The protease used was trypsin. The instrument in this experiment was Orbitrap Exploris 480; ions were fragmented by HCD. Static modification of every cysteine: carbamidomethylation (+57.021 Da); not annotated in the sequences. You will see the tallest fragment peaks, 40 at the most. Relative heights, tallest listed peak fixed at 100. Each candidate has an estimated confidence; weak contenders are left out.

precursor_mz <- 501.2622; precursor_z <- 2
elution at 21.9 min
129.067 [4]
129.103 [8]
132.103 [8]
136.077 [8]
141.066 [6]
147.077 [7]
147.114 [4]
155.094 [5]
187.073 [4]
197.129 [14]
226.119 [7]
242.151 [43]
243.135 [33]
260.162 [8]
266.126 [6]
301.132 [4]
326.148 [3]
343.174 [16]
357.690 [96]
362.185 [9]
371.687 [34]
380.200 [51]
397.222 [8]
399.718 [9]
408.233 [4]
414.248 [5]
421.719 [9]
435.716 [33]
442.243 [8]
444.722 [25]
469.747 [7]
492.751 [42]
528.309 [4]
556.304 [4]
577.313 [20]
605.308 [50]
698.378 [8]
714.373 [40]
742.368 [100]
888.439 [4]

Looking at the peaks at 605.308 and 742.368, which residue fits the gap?
The spacing of 137.060 matches histidine (H), whose residue mass is 137.059.

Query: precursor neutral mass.
A neutral mass of 1000.510 Da follows from (m/z − 1.00728) × 2.

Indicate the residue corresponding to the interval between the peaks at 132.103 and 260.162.
The difference is 128.059, which corresponds to glutamine (Q), residue mass 128.059.

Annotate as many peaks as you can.
132.103	y1
260.162	y2
397.222	y3
408.233	y6²⁺
187.073	b2
343.174	b3
442.243	b4
605.308	b5
742.368	b6
371.687	b6²⁺
435.716	b7²⁺
242.151	y2-H2O
243.135	y2-NH3
399.718	y6-NH3²⁺
326.148	b3-NH3
414.248	a4
577.313	a5
714.373	a6
492.751	p-NH3²⁺
266.126	internal HQ
301.132	internal YH
556.304	internal RVYH
136.077	Imm-Y

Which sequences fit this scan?
ADRVYHQL
Match confidence: firm